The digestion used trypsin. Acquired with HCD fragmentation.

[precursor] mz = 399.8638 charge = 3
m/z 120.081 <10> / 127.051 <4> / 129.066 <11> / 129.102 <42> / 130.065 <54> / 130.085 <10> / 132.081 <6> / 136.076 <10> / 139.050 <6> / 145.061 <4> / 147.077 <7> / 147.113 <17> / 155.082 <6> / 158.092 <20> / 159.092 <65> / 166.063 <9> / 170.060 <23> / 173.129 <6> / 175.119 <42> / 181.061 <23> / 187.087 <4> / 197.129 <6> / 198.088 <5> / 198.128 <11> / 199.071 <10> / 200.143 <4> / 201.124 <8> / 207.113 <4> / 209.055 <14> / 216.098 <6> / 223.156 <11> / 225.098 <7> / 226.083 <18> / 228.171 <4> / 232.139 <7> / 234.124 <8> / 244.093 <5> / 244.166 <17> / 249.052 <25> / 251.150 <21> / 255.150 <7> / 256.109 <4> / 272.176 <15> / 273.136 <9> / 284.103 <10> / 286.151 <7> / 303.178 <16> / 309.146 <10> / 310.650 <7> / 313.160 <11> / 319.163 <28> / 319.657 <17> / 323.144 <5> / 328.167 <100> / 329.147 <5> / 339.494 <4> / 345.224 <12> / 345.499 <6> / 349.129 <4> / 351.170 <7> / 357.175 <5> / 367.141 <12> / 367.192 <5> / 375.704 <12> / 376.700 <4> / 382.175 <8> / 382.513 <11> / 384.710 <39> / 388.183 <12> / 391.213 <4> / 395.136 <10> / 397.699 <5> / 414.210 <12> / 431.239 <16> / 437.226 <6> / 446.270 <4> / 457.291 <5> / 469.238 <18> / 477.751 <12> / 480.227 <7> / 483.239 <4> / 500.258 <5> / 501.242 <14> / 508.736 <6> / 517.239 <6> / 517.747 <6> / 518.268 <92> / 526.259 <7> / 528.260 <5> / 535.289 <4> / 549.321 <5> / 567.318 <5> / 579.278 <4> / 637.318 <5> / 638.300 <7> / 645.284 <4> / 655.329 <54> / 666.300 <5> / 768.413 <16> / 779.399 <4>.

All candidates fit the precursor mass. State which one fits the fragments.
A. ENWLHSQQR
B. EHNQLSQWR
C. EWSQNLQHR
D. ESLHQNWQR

A, namely ENWLHSQQR. Series b and y, matched ions: 10 for A, 1 for B, 1 for C and 2 for D.

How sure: secure, 99%
What each peak is: 158.092: y1-NH3, 159.092: Imm-W, 175.119: y1, 216.098: a2, 223.156: internal LH-CO, 225.098: internal HS, 226.083: b2-H2O, 244.093: b2, 251.150: internal LH, 286.151: y2-NH3, 303.178: y2, 319.163: y5-H2O(2+), 319.657: y5-NH3(2+), 328.167: y5(2+), 375.704: y6-H2O(2+), 384.710: y6(2+), 414.210: y3-NH3, 431.239: y3, 469.238: y7-NH3(2+), 477.751: y7(2+), 500.258: y4-H2O, 501.242: y4-NH3, 518.268: y4, 526.259: y8-NH3(2+), 637.318: y5-H2O, 638.300: y5-NH3, 655.329: y5, 768.413: y6